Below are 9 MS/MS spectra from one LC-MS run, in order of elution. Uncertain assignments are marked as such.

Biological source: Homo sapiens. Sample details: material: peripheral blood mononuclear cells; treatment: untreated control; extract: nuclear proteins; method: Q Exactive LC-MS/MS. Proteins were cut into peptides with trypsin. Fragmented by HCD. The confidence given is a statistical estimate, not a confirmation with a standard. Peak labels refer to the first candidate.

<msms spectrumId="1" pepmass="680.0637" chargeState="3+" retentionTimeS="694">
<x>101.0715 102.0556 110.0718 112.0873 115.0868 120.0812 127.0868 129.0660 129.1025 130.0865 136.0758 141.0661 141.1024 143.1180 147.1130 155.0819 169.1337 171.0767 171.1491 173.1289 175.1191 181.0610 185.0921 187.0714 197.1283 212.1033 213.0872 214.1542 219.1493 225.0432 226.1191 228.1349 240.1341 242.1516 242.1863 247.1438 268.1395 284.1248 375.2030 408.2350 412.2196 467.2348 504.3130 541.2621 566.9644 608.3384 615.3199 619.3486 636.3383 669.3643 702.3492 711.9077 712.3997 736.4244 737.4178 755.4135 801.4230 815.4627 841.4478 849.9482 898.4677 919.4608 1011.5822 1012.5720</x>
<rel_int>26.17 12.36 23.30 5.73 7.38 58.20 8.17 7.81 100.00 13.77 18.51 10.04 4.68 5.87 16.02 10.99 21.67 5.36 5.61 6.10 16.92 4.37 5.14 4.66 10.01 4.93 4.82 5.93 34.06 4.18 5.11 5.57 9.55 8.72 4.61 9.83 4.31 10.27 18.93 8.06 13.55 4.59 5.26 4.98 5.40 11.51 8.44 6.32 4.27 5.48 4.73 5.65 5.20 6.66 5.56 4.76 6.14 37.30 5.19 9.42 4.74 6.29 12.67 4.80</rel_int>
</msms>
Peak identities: 101.0715 -> imm(Q), 102.0556 -> imm(E), 120.0812 -> imm(F), 129.1025 -> y1-H2O, 130.0865 -> y1-NH3, 147.1130 -> y1, 219.1493 -> a2, 247.1438 -> b2, 284.1248 -> internal-PGE, 375.2030 -> b3, 408.2350 -> y7++, 412.2196 -> internal-KPGE, 504.3130 -> y4, 541.2621 -> internal-PVDQT, 608.3384 -> internal-PGEKPV, 619.3486 -> y5, 636.3383 -> internal-PVPVDQ, 711.9077 -> y13++, 815.4627 -> y7, 1011.5822 -> y9
Best match: FVQLKPGEKPVPVDQTKK - good

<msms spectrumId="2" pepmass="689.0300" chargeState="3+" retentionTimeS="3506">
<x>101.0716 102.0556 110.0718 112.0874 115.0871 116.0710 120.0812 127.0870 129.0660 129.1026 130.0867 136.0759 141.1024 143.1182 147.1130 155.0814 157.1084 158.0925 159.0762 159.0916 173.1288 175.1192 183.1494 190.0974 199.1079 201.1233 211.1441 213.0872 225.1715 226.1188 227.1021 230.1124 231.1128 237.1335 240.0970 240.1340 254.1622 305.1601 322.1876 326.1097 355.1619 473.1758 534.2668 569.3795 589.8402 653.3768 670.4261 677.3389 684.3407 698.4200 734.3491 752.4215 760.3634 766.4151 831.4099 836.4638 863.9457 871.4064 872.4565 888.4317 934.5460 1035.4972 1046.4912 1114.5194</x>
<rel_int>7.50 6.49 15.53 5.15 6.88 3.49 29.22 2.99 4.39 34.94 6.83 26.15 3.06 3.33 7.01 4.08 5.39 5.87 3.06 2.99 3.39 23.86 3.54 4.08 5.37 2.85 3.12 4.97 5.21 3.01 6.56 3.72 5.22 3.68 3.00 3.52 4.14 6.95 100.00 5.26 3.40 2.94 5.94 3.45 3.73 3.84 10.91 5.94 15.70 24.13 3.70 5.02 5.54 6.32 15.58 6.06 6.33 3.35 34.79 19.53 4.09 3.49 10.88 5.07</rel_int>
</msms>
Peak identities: 101.0716 -> imm(Q), 102.0556 -> imm(E), 112.0874 -> imm(R-NH3), 120.0812 -> imm(F), 127.0870 -> b2-NH3++, 157.1084 -> y1-H2O, 158.0925 -> y1-NH3, 173.1288 -> internal-IS-CO, 175.1192 -> y1, 199.1079 -> internal-EP-CO, 201.1233 -> internal-IS, 213.0872 -> internal-PD, 226.1188 -> internal-QP, 227.1021 -> internal-EP, 254.1622 -> internal-PR, 305.1601 -> y2-NH3, 322.1876 -> y2, 355.1619 -> internal-PEQ, 534.2668 -> y4, 569.3795 -> b5, 670.4261 -> a6, 684.3407 -> y11++, 698.4200 -> b6, 760.3634 -> y6, 766.4151 -> b13++, 863.9457 -> b15-NH3++, 872.4565 -> b15++, 934.5460 -> b8-NH3, 1114.5194 -> y9
Best match: RLISVEPRPEQPEPDFR - firm

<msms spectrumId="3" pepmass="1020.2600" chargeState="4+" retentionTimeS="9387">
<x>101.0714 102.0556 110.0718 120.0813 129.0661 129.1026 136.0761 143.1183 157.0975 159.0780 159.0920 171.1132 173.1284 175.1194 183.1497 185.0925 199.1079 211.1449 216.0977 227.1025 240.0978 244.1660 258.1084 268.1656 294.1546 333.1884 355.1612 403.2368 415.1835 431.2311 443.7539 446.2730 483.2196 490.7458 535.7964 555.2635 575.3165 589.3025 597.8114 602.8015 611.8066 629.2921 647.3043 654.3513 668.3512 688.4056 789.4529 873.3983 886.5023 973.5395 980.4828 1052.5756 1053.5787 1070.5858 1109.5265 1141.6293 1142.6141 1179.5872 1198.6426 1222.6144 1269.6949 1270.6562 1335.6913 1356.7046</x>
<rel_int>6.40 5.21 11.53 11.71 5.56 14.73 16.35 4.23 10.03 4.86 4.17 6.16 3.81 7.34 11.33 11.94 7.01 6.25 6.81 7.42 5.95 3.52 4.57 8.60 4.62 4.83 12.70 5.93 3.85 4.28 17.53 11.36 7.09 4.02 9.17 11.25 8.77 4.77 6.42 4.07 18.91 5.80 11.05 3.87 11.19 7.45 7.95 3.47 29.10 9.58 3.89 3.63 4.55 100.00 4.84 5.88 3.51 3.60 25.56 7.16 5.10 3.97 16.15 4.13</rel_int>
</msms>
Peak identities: 101.0714 -> imm(Q), 102.0556 -> imm(E), 110.0718 -> imm(H), 129.0661 -> internal-GA, 129.1026 -> a2, 136.0761 -> imm(Y), 143.1183 -> internal-LG-CO, 157.0975 -> b2, 159.0780 -> internal-AS, 171.1132 -> internal-LG, 175.1194 -> y1, 183.1497 -> internal-LP-CO, 185.0925 -> internal-PS, 199.1079 -> internal-PT, 211.1449 -> internal-LP, 216.0977 -> internal-GAS, 227.1025 -> internal-EP, 240.0978 -> internal-EQ-H2O, 258.1084 -> internal-EQ, 268.1656 -> internal-PLG, 294.1546 -> b3, 333.1884 -> y3, 355.1612 -> internal-PEQ, 415.1835 -> internal-LGDE, 431.2311 -> internal-PLGY, 443.7539 -> y8++, 446.2730 -> y4, 483.2196 -> internal-PEQQ, 490.7458 -> b10++, 535.7964 -> y10++, 555.2635 -> b11++, 575.3165 -> y5, 589.3025 -> b17+++, 602.8015 -> b12-H2O++, 611.8066 -> b12++, 647.3043 -> internal-PLGYSE, 668.3512 -> b13++, 688.4056 -> y6, 789.4529 -> y7, 886.5023 -> y8, 973.5395 -> y9, 980.4828 -> b10, 1052.5756 -> y10-H2O, 1053.5787 -> y10-H2O 13C, 1070.5858 -> y10, 1109.5265 -> b11, 1141.6293 -> y11, 1198.6426 -> y12, 1222.6144 -> b12, 1269.6949 -> y13, 1335.6913 -> b13, 1356.7046 -> y14
Best match: GVHKEGSLGDELLPLGYSEPEQQEGASAGAPSPTLELASR with an M+1 precursor - good

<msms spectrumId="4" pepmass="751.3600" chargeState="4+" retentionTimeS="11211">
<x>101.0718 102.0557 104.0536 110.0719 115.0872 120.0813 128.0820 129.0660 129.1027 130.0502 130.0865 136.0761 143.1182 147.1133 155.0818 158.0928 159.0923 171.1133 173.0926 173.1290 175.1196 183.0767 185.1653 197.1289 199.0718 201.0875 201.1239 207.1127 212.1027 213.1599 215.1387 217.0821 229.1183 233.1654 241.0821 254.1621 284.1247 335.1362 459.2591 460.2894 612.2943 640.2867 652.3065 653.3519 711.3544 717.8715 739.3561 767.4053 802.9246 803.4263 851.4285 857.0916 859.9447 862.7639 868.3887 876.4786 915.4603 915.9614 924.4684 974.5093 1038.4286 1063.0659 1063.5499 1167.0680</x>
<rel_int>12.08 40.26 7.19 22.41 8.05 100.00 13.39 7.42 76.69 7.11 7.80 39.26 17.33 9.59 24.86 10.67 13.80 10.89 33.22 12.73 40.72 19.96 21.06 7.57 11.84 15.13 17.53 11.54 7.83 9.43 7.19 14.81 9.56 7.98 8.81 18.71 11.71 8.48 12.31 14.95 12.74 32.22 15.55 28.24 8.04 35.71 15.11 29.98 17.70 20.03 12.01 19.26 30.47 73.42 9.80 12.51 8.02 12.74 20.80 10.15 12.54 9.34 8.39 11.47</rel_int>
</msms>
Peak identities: 102.0557 -> a1, 143.1182 -> internal-AV-CO, 158.0928 -> y1-NH3, 159.0923 -> imm(W), 171.1133 -> internal-AV, 173.0926 -> a2, 175.1196 -> y1, 183.0767 -> b2-H2O, 199.0718 -> internal-TD-H2O, 201.0875 -> b2, 201.1239 -> internal-EV-CO, 217.0821 -> internal-TD, 229.1183 -> internal-EV, 254.1621 -> internal-PR, 284.1247 -> b3-H2O, 460.2894 -> y4, 640.2867 -> internal-PRPC(cam)E, 652.3065 -> b6-H2O, 653.3519 -> y11++, 717.8715 -> y12++, 739.3561 -> internal-PRPC(cam)EV, 767.4053 -> y13++, 802.9246 -> y14++, 803.4263 -> y14++ 13C, 851.4285 -> y15-NH3++, 859.9447 -> y15++, 862.7639 -> y22+++, 876.4786 -> y8, 915.4603 -> y16-H2O++, 915.9614 -> y16-NH3++, 924.4684 -> y16++, 1038.4286 -> b9-H2O, 1167.0680 -> y20++
Best match: EATDPRPC(cam)EVENAVESWRTSVETALR - good

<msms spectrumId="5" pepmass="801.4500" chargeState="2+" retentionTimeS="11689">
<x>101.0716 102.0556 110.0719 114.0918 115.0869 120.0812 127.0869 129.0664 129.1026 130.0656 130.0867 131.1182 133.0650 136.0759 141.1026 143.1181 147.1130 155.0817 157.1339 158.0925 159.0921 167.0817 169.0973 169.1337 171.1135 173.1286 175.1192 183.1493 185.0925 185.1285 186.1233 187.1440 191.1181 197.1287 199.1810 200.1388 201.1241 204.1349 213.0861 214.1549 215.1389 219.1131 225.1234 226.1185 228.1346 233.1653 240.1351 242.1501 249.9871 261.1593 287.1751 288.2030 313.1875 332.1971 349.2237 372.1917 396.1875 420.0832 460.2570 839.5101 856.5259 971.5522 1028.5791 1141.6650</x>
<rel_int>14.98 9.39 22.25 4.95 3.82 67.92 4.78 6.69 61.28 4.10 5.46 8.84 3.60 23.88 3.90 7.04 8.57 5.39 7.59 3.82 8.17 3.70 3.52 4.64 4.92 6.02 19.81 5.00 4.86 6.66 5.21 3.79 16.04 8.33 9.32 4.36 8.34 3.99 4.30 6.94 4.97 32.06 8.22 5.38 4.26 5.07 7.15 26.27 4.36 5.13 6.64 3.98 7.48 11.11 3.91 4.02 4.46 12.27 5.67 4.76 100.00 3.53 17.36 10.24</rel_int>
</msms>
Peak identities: 120.0812 -> imm(F), 143.1181 -> internal-LG-CO, 157.1339 -> internal-AL-CO, 158.0925 -> y1-NH3, 167.0817 -> internal-PS-H2O, 171.1135 -> internal-LG, 175.1192 -> y1, 185.0925 -> internal-PS, 185.1285 -> internal-AL, 191.1181 -> a2, 213.0861 -> internal-DP, 219.1131 -> b2, 288.2030 -> y2, 332.1971 -> b3, 856.5259 -> y8, 971.5522 -> y9, 1028.5791 -> y10, 1141.6650 -> y11
Best match: FALQ(deam)LGDPSTGLLIR - fair; or FALQLGDPSTGLLIR with an M+1 precursor - speculative
Deamidation and a 13C precursor both add about 1 Da.

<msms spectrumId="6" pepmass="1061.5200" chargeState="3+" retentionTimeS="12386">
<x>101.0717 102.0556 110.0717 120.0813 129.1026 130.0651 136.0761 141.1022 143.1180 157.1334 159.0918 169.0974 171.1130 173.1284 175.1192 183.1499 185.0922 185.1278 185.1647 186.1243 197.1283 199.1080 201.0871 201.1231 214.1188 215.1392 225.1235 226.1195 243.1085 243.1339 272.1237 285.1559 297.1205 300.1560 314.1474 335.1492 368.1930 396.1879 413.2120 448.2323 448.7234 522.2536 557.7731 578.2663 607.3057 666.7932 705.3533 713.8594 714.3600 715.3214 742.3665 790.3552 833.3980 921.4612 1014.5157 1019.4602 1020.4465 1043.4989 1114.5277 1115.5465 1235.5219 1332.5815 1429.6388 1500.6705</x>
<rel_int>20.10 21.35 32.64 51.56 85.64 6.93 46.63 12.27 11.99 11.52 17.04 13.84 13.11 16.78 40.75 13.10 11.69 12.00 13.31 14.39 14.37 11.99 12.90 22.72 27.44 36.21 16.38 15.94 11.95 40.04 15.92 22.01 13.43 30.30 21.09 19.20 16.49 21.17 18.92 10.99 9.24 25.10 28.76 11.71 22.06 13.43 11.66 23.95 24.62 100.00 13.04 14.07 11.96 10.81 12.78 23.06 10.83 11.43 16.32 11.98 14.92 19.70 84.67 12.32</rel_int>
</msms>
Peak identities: 101.0717 -> a1, 102.0556 -> imm(E), 175.1192 -> y1, 243.1085 -> b2, 272.1237 -> internal-AEA, 285.1559 -> internal-NAV, 297.1205 -> b3-NH3, 300.1560 -> internal-EAV, 314.1474 -> b3, 335.1492 -> y2, 396.1879 -> b4-NH3, 413.2120 -> b4, 448.2323 -> y3, 666.7932 -> y12++, 715.3214 -> y13++, 742.3665 -> b7, 833.3980 -> y7, 1019.4602 -> y9, 1043.4989 -> b10, 1114.5277 -> b11, 1235.5219 -> y11, 1332.5815 -> y12, 1429.6388 -> y13, 1500.6705 -> y14
Best match: QNAVTDLTAEAVNVAIAAPPSEGEANAELC(cam)R with an M+1 precursor - good

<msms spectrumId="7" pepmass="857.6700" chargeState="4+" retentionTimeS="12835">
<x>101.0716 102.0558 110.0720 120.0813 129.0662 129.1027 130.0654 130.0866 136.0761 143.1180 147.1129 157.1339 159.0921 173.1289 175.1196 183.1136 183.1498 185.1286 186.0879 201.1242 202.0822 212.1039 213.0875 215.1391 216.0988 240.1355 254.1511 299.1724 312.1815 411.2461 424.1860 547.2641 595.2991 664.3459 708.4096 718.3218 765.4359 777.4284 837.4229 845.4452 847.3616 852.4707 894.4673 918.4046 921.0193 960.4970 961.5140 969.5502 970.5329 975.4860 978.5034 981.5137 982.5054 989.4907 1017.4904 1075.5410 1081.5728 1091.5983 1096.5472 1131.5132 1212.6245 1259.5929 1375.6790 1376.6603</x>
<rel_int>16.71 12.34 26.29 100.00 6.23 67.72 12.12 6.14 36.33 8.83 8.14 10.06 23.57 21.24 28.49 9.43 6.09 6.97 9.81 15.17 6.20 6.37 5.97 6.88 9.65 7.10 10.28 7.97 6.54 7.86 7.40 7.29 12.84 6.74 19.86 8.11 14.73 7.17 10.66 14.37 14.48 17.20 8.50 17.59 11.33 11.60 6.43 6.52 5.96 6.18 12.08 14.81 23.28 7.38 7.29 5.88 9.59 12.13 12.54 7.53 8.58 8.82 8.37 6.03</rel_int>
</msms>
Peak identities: 101.0716 -> imm(Q), 102.0558 -> imm(E), 110.0720 -> imm(H), 120.0813 -> imm(F), 136.0761 -> imm(Y), 159.0921 -> imm(W), 175.1196 -> y1, 186.0879 -> internal-GQ, 216.0988 -> internal-SQ, 299.1724 -> internal-QIG, 424.1860 -> b7++, 547.2641 -> b4, 595.2991 -> y4, 718.3218 -> b6, 837.4229 -> y13++, 845.4452 -> y6, 847.3616 -> b7, 918.4046 -> b8, 982.5054 -> y7, 1017.4904 -> b9, 1081.5728 -> y8, 1131.5132 -> b11, 1212.6245 -> y9, 1375.6790 -> y10
Best match: FRQDGNEAVGGFFSQIGQLYMVHHLWAYR with an M+1 precursor - fair; or FRQDGNEAVGGFFSQ(deam)IGQLYMVHHLWAYR - speculative
Deamidation and a 13C precursor both add about 1 Da.

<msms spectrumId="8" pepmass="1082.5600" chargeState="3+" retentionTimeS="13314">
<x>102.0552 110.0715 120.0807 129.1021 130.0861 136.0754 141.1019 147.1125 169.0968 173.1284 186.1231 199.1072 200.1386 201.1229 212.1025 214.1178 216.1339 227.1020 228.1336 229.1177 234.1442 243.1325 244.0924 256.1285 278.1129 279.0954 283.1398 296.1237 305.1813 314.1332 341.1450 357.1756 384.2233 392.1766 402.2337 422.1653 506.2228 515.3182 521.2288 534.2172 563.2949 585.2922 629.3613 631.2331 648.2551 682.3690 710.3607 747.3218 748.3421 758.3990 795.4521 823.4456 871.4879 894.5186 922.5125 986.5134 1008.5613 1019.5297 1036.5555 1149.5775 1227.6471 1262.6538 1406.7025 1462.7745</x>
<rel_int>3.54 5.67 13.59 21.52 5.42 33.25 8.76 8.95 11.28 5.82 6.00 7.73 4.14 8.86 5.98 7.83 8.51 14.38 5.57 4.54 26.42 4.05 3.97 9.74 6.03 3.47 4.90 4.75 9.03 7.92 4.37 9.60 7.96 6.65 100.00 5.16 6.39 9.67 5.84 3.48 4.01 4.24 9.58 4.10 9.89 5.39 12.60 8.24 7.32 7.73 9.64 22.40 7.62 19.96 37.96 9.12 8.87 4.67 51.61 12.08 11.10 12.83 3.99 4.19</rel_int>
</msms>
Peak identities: 102.0552 -> imm(E), 120.0807 -> b2-NH3++, 129.1021 -> y1-H2O, 130.0861 -> y1-NH3, 136.0754 -> imm(Y), 141.1019 -> internal-PA-CO, 147.1125 -> y1, 169.0968 -> internal-PA, 173.1284 -> internal-SL-CO, 186.1231 -> internal-VN-CO, 199.1072 -> internal-PE-CO, 200.1386 -> internal-NL-CO, 201.1229 -> internal-SL, 212.1025 -> internal-NP, 214.1178 -> internal-VN, 216.1339 -> y2-H2O, 227.1020 -> internal-PE, 228.1336 -> internal-NL, 229.1177 -> internal-DL, 234.1442 -> y2, 243.1325 -> internal-LE, 244.0924 -> internal-EN, 256.1285 -> internal-PAS, 278.1129 -> internal-YN, 279.0954 -> internal-YD, 296.1237 -> internal-PES-H2O, 305.1813 -> y3, 314.1332 -> internal-PES, 341.1450 -> internal-NPE, 357.1756 -> internal-LEN, 384.2233 -> y4-H2O, 402.2337 -> y4, 422.1653 -> internal-SGYN, 515.3182 -> y5, 534.2172 -> internal-PESGY, 563.2949 -> b5, 629.3613 -> y6, 682.3690 -> a6, 710.3607 -> b6, 758.3990 -> y7, 795.4521 -> a7, 823.4456 -> b7, 871.4879 -> y8, 894.5186 -> a8, 922.5125 -> b8, 986.5134 -> y9, 1008.5613 -> a9, 1019.5297 -> b9-NH3, 1036.5555 -> b9, 1149.5775 -> y10, 1262.6538 -> b11, 1406.7025 -> b13, 1462.7745 -> y13
Best match: RVYGSFLVNPESGYNVSLLYDLENLPASK with an M+1 precursor - good

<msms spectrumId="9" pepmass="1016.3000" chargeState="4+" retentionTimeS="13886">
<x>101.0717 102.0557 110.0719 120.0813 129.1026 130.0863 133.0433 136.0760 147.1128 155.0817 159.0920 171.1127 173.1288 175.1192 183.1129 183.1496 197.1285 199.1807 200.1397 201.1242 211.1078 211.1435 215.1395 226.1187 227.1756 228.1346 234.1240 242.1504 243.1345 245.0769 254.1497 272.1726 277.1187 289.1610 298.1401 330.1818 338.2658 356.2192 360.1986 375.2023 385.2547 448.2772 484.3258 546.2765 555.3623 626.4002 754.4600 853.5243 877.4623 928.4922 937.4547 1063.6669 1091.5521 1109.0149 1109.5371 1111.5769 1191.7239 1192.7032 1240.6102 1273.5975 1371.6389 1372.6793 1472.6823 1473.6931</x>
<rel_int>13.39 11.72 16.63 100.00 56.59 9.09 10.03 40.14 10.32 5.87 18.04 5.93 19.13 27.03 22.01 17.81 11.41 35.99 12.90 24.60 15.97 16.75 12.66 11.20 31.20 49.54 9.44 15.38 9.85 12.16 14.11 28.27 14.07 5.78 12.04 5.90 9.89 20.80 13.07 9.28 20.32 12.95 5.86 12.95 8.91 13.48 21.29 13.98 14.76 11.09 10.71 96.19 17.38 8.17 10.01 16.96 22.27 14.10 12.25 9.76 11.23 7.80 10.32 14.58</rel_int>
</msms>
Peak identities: 101.0717 -> imm(Q), 102.0557 -> imm(E), 110.0719 -> imm(H), 120.0813 -> imm(F), 133.0433 -> imm(C(cam)), 136.0760 -> imm(Y), 155.0817 -> internal-PG, 171.1127 -> internal-AV, 173.1288 -> internal-SL-CO, 175.1192 -> y1, 183.1129 -> internal-SL-H2O, 183.1496 -> internal-PL-CO, 199.1807 -> a2, 200.1397 -> internal-VQ-CO, 201.1242 -> internal-SL, 211.1435 -> internal-PL, 215.1395 -> internal-LE-CO, 226.1187 -> internal-PQ, 227.1756 -> b2, 228.1346 -> internal-VQ, 242.1504 -> internal-QL, 243.1345 -> internal-LE, 272.1726 -> y2, 356.2192 -> b3, 385.2547 -> y3, 484.3258 -> y4, 555.3623 -> y5, 626.4002 -> y6, 754.4600 -> y7, 853.5243 -> y8, 1063.6669 -> y10, 1191.7239 -> y11
Best match: LLEVSPGPQLAQHVYPFSSLQC(cam)FASLQPLVQAAVLPR with an M+1 precursor - good